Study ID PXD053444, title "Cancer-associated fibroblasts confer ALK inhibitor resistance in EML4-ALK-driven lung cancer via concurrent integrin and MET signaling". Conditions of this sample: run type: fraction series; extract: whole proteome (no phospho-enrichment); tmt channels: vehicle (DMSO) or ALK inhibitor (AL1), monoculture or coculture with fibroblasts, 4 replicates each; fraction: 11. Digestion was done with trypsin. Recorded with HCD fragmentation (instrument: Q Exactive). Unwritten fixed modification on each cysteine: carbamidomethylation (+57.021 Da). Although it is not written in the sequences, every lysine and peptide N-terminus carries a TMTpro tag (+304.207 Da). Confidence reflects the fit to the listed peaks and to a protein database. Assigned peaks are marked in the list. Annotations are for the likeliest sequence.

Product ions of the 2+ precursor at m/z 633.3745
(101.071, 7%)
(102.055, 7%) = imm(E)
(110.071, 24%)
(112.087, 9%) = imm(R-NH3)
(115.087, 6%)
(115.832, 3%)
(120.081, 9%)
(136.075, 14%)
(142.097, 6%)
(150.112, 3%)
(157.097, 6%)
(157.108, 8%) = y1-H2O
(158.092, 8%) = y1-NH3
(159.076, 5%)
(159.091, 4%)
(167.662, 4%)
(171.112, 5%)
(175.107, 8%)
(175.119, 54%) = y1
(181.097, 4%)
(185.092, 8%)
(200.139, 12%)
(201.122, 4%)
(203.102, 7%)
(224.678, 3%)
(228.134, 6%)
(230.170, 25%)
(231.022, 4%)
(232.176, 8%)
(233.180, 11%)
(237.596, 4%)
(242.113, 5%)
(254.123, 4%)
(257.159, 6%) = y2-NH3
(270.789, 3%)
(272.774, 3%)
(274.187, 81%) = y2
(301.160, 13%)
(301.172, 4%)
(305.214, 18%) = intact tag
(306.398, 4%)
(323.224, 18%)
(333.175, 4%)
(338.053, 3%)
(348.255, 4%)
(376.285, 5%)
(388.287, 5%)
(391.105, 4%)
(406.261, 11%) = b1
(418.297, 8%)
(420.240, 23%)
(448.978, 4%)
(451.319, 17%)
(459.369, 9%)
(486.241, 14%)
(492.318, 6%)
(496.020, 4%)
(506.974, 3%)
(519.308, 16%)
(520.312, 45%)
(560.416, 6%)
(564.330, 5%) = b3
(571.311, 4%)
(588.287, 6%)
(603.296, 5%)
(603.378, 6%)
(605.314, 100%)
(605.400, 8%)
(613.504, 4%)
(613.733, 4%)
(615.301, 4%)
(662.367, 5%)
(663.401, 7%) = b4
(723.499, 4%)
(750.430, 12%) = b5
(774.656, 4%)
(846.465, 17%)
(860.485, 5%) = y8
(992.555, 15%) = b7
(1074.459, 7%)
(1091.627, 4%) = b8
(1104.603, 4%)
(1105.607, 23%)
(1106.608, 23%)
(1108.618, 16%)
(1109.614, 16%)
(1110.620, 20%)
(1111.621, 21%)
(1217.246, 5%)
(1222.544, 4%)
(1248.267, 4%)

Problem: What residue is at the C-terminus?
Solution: Arginine, symbol R.

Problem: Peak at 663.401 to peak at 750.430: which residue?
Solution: Gap of 87.029 observed, consistent with residue mass 87.032 for serine (S).

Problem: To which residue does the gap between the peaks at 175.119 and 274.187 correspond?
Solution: The match is valine (V): gap 99.068, residue mass 99.068.

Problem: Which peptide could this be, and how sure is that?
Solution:
1. TGTVSLEVR - 99%

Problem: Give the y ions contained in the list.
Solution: y1, y2 and y8.